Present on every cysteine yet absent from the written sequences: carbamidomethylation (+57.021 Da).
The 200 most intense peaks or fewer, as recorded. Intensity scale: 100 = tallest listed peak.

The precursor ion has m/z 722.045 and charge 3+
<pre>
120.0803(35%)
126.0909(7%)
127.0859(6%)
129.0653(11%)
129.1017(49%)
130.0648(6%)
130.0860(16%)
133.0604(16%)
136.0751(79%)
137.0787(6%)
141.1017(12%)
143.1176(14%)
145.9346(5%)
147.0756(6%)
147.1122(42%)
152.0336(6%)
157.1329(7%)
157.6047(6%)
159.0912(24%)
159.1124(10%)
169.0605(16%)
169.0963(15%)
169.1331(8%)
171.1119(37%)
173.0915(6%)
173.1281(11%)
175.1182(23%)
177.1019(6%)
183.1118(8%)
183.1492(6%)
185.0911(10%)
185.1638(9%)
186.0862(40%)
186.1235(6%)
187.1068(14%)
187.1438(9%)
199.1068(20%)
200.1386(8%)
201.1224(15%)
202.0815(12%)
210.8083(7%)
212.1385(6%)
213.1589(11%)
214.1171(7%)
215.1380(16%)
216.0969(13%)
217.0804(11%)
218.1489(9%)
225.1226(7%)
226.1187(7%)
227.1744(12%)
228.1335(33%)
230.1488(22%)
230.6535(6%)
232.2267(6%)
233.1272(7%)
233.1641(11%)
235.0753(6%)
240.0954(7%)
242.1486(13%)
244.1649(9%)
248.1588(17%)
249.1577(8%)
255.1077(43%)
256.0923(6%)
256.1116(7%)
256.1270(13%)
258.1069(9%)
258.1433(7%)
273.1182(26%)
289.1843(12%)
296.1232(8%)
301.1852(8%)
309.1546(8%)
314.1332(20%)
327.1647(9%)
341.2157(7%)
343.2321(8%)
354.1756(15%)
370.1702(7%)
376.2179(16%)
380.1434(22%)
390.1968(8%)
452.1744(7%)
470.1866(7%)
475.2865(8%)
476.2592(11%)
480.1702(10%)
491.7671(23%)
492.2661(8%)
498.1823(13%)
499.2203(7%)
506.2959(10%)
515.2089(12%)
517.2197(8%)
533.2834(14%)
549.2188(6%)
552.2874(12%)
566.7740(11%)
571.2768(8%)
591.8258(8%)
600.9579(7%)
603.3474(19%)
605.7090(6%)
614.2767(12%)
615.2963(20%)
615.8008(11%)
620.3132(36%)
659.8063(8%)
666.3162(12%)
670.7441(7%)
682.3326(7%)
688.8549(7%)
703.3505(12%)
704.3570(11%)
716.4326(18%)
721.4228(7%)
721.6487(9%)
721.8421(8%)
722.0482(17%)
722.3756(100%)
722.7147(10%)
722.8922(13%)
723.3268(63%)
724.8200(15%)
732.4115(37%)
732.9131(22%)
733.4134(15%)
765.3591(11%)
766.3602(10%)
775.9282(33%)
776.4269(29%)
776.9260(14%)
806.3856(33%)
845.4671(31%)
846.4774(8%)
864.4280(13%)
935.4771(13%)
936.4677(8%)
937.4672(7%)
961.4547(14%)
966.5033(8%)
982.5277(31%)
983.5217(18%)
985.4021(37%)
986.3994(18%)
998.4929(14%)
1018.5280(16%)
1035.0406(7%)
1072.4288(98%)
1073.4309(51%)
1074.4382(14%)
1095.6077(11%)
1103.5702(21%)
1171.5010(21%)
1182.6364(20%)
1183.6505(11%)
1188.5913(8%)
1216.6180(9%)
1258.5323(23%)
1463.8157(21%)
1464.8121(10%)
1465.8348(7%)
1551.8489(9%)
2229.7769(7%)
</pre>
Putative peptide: PTDSNVSPAISIHEIGAVGATK, firm, 99%
Modified residues: none; Elemental formula: C93H154N26O33; Matched intensity: 29%; Cleavages seen: 15 of 21; Protein match: Phosphorylase b kinase regulatory subunit alpha, skeletal muscle isoform (Phka1, P18826); Taxon: Mus musculus
Explained peaks:
129.10,y1-H2O
130.09,y1-NH3
147.11,y1
171.11,a2
199.11,b2
228.13,internal GAV
230.15,y2-H2O
242.15,internal IGA
248.16,y2
256.13,internal SPA
296.12,b3-H2O
301.19,y3-H2O
314.13,b3
341.22,internal IGAV
376.22,y4
475.29,y5
491.77,y10++
492.27,y10++ M+1
498.18,b5-NH3
515.21,b5
591.83,y12++
603.35,y7
614.28,b6
716.43,y8
722.05,precursor+++
732.41,y15++
732.91,y15++ M+1
733.41,y15++ M+2
775.93,y16++
776.43,y16++ M+1
776.93,y16++ M+2
845.47,y9
846.48,y9 M+1
982.53,y10
1095.61,y11
1182.64,y12
1463.82,y15
1464.81,y15 M+1

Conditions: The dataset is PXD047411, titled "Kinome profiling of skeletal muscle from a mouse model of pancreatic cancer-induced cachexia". The sample was prepared from Mus musculus. Experimental condition: strain: C57BL/6J; material: quadriceps muscle; extract: multiplexed kinase inhibitor bead enrichment. Digestion protease: trypsin. Setup: Q Exactive HF, HCD.